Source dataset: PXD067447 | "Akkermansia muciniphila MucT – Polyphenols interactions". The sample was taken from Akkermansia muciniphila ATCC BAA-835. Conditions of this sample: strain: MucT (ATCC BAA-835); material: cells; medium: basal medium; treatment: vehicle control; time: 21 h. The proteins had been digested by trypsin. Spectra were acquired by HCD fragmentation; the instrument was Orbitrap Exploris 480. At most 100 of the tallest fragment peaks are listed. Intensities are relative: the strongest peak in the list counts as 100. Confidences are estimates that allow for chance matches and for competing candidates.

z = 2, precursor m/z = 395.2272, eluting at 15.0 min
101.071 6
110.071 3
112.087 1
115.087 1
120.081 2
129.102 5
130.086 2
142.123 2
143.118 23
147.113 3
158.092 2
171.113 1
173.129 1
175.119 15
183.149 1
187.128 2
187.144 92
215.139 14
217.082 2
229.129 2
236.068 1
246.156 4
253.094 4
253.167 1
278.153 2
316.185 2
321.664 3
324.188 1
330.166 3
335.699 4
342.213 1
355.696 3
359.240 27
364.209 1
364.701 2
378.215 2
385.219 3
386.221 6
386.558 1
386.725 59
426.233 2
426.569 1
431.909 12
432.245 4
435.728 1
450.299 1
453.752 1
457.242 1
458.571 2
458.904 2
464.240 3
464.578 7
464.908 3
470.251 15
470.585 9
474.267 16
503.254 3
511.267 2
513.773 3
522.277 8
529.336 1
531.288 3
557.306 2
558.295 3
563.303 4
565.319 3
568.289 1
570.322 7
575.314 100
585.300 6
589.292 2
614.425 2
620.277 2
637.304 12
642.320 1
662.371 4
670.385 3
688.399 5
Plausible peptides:
#1 TLTDIAR: near certain, 99%
Theoretical neutral mass: 788.4392 Da
Error: +0.8 ppm
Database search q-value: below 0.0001
Organism: Akkermansia muciniphila
Residues the ladder does not order: none
Peak identities:
175.119  y1
246.156  y2
359.240  y3
474.267  y4
575.314  y5
688.399  y6
215.139  b2
316.185  b3
158.092  y1-NH3
229.129  y2-NH3
342.213  y3-NH3
457.242  y4-NH3
557.306  y5-H2O
670.385  y6-H2O
335.699  y6-H2O(2+)
187.144  a2
386.221  parent-H2O(2+)
217.082  internal-TD
330.166  internal-LTD
112.087  immonium R-NH3